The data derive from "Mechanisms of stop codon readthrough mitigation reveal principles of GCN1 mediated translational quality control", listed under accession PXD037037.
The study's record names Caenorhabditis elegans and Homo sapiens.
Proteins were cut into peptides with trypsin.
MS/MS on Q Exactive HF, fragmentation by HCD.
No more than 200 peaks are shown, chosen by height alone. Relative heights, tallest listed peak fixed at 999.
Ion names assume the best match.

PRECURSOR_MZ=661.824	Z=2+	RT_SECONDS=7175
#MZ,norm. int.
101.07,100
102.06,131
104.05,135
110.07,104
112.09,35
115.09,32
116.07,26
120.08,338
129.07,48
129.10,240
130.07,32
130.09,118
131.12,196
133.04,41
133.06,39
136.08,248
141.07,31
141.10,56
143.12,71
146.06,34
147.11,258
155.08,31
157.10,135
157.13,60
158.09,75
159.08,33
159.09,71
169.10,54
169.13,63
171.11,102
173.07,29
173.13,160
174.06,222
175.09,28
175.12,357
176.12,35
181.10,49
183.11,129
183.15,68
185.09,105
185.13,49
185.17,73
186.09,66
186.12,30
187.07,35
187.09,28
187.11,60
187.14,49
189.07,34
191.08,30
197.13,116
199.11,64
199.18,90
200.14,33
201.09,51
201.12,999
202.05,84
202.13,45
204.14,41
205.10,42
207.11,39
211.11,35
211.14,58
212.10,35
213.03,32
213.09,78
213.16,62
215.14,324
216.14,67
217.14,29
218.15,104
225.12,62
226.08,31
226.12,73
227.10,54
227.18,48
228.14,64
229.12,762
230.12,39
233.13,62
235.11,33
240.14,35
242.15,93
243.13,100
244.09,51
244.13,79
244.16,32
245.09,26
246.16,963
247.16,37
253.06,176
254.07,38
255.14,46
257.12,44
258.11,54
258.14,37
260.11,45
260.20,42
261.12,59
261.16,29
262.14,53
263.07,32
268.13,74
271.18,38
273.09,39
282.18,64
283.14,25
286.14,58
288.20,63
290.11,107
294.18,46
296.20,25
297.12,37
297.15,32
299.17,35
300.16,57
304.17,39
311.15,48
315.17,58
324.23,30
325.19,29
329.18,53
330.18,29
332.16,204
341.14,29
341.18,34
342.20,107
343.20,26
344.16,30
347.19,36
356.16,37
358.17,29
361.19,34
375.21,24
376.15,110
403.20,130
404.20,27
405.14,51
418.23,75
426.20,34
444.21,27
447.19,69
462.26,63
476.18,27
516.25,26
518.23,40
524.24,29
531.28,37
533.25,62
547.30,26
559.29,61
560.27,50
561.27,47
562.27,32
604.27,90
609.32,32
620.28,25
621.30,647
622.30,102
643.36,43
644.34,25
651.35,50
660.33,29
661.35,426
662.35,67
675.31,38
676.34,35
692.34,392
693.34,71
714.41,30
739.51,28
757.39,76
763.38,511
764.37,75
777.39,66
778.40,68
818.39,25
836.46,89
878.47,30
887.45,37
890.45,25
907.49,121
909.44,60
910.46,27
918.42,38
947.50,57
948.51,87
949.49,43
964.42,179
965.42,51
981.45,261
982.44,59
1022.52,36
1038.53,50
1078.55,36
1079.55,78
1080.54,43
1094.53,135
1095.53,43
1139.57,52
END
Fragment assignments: {"112.09": "immonium R-NH3", "136.08": "immonium Y", "141.10": "int. AP-CO", "158.09": "y1-NH3", "159.08": "int. DA-CO", "159.09": "immonium W", "169.10": "int. AP", "175.12": "y1", "176.12": "y1 isotope", "187.07": "int. DA", "199.18": "int. LL-CO", "201.12": "a2", "202.13": "a2 isotope", "211.11": "b2-H2O", "227.18": "int. LL", "229.12": "b2", "230.12": "b2 isotope", "233.13": "int. PY-CO", "240.14": "int. AAP", "246.16": "y2", "247.16": "y2 isotope", "261.12": "int. PY", "290.11": "int. W[Dioxidation]A", "304.17": "int. LW[Dioxidation]-CO", "311.15": "y5 2+", "332.16": "int. LW[Dioxidation]", "342.20": "b3", "344.16": "y3-NH3", "361.19": "y3", "376.15": "int. PYD", "403.20": "int. LW[Dioxidation]A", "404.20": "int. LW[Dioxidation]A isotope", "447.19": "int. APYD", "524.24": "y4", "560.27": "b4", "604.27": "y5-NH3", "621.30": "y5", "622.30": "y5 isotope", "675.31": "y6-NH3", "692.34": "y6", "693.34": "y6 isotope", "763.38": "y7", "764.37": "y7 isotope", "964.42": "y8-NH3", "965.42": "y8-NH3 isotope", "981.45": "y8", "982.44": "y8 isotope", "1094.53": "y9", "1095.53": "y9 isotope"}
Assignment: DLLW[Dioxidation]AAPYDAR (probable, 90%)
Mods: dioxidation on W4 | Formula: C60H87N15O19 | Monoisotopic mass: 1321.6303 Da | Intensity explained: 45% | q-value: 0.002 | Measured neutral mass: 1321.633 Da